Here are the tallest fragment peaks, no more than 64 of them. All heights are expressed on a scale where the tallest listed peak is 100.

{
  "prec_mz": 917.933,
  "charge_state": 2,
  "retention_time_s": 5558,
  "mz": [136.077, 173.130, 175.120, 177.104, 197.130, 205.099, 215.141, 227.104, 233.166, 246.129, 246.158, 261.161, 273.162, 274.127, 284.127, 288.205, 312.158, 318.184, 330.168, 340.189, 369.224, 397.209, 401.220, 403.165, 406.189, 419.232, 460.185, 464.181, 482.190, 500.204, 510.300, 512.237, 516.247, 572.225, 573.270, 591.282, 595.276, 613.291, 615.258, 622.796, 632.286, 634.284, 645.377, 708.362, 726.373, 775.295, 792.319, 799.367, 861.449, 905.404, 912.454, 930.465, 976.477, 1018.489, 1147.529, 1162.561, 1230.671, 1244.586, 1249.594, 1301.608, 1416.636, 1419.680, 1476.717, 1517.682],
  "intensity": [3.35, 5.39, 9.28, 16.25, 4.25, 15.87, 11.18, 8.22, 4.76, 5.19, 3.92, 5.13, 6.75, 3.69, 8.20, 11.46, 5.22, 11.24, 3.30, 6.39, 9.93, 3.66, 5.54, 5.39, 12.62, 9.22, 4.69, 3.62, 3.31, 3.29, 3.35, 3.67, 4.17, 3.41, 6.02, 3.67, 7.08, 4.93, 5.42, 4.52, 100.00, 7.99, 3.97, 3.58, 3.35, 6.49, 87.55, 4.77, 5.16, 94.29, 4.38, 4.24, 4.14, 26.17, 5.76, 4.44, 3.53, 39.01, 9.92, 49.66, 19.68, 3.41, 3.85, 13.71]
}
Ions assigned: 175.120 = y1, 246.158 = y2, 406.189 = y3, 632.286 = y5, 792.319 = y6, 905.404 = y7, 1018.489 = y8, 1147.529 = y9, 1244.586 = y10, 622.796 = y10(2+), 1301.608 = y11, 1416.636 = y12, 1517.682 = y13, 205.099 = b2, 318.184 = b3, 419.232 = b4, 591.282 = b6, 930.465 = b9, 615.258 = y5-17, 775.295 = y6-17, 401.220 = b4-18, 516.247 = b5-18, 573.270 = b6-18, 799.367 = b8-18, 912.454 = b9-18, 177.104 = a2, 197.130 = int(IT-18), 215.141 = int(IT), 227.104 = int(PE), 233.166 = int(FI-28), 261.161 = int(FI), 284.127 = int(GPE), 312.158 = int(ITD-18), 330.168 = int(ITD), 340.189 = int(PEI), 397.209 = int(GPEI)
Proposed sequence: GFITDGPEILC[Carbamidomethyl]PEC[Carbamidomethyl]AR
Confidence: 99%
Could also be: none in contention
Modified residues: carbamidomethylation on C11 and carbamidomethylation on C14
Formula: C78H123N21O26S2
Monoisotopic mass: 1833.8390 Da
Intensity explained: 81%
Bonds covered: 13 of 15
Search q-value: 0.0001
Neutral mass: 1833.851 Da
Order not fixed by the main ion series: G1-F2, P12-E13

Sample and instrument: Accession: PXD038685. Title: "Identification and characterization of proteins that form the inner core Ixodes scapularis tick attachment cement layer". Organisms in this study: Ixodes scapularis and Oryctolagus cuniculus. Sample details: extract: urea protein extract, trypsin digest. Proteins were digested with trypsin. MS used: Q Exactive HF.